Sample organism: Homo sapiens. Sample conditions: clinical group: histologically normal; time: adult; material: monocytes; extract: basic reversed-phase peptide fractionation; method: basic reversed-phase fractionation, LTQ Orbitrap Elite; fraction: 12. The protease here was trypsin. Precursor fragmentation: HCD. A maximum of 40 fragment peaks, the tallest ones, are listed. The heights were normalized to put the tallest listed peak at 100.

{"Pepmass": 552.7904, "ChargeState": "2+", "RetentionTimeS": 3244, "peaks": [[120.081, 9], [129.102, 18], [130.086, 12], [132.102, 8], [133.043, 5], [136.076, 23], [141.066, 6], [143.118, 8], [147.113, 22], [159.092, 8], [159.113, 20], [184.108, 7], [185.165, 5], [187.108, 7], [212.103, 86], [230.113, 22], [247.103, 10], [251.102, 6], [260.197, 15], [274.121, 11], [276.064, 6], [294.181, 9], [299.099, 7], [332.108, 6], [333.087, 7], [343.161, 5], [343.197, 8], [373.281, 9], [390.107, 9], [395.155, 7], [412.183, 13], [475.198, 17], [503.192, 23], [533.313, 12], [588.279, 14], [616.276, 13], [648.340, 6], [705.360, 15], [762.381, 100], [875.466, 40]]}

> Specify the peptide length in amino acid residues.
10 amino acid residues.

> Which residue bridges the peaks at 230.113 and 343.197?
For a gap of 113.084, the match is leucine or isoleucine (L/I), with residue mass 113.084.

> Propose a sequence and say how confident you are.
(+43.01)-SVLGGDC(+57.02)LLK
Estimated confidence: 99%

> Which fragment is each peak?
m/z 129.102: y1-H2O
m/z 130.086: y1-NH3
m/z 133.043: imm C(cam)
m/z 147.113: y1
m/z 212.103: b2-H2O
m/z 230.113: b2
m/z 260.197: y2
m/z 274.121: internal-C(+57.02)L
m/z 276.064: internal-DC(+57.02)
m/z 333.087: internal-GDC(+57.02)
m/z 343.161: internal-LGGD
m/z 343.197: b3
m/z 373.281: y3
m/z 390.107: internal-GGDC(+57.02)
m/z 533.313: y4
m/z 648.340: y5
m/z 705.360: y6
m/z 762.381: y7
m/z 875.466: y8

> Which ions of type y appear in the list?
y1, y2, y3, y4, y5, y6, y7 and y8.